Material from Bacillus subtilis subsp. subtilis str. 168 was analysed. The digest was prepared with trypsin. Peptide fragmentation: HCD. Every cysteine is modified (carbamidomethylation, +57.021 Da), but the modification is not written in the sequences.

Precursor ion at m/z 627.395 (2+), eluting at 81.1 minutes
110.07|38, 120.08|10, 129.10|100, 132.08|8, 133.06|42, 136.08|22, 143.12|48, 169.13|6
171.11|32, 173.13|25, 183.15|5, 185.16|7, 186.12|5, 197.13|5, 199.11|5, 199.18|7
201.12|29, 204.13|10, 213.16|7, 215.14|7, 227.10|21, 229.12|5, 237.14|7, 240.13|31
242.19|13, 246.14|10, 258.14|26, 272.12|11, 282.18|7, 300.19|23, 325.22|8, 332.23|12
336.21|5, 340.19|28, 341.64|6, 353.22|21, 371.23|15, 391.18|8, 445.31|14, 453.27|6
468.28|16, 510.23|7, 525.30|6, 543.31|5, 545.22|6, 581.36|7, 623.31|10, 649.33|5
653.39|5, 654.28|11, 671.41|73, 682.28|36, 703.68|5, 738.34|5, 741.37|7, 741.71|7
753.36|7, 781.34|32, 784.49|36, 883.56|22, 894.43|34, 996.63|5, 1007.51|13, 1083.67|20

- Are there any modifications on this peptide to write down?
  Modifications to report: none.

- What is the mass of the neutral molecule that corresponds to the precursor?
  1252.775 Da, i.e. (m/z − 1.00728) × 2.

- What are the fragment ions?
  129.10  y1-18
671.41  y6
143.12  a2
784.49  y7
171.11  b2
240.13  b3-18
340.19  internal-LPE
258.14  b3
300.19  internal-VSL
883.56  y8
353.22  b4-18
1083.67  y10
468.28  internal-PELK
371.23  b4
445.31  y4
332.23  y3
204.13  y2
282.18  internal-VSL-18
525.30  internal-PELKG
336.21  y6(2+)
186.12  y2-18
653.39  y6-18

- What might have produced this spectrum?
  AVSLVLPELKGK
Assignment confidence: 99%

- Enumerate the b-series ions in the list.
  b2, b3 and b4.

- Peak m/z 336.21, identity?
  The peak at m/z 336.21 is assigned to y6(2+), which represents the last 6 residues (PELKGK), charge 2+.

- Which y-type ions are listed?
  y2, y3, y4, y6, y7, y8 and y10.